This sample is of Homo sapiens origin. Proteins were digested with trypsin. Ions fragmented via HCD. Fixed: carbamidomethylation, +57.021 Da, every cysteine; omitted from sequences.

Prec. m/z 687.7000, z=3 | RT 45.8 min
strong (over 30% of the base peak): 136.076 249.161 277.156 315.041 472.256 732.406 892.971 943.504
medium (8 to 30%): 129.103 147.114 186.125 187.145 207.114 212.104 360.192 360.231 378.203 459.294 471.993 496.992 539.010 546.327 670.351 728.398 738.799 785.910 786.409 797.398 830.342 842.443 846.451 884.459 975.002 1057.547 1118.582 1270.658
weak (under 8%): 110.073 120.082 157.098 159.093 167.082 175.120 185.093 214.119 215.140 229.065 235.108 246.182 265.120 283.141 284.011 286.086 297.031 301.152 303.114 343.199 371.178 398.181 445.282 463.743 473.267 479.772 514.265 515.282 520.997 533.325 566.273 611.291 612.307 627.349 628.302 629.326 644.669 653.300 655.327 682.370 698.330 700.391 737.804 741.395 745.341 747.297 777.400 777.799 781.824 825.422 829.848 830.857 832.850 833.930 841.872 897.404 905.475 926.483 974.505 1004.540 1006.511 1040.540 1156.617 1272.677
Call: (+42.01)-KVEYTKNVNPNWSVNVK
Confidence: 70%
Other possibilities: KVEYTK(+42.01)NVNPNWSVNVK, probability 20%; K(+42.01)VEYTKNVNPNWSVNVK, probability 10%
Positional isomers that this scan does not fully resolve.
Protein: Neuronal migration protein doublecortin (DCX, O43602); Neutral mass: 2060.078 Da
Assignments for the leading candidate: y1-H2O (129.103), immonium Y (136.076), y1 (147.114), immonium W (159.093), y2 (246.182), internal-SVN-H2O (283.141), internal-SVN (301.152), y3-NH3 (343.199), internal-PNW (398.181), y4 (459.294), y8-NH3++ (463.743), y8++ (472.256), y5 (546.327), internal-PNWSVN (698.330), y6 (732.406), y13-H2O++ (741.395), y7 (846.451), b7 (905.475), y8-NH3 (926.483), y8 (943.504), b8 (1004.540), y9 (1057.547), b9 (1118.582), y10 (1156.617), y11 (1270.658)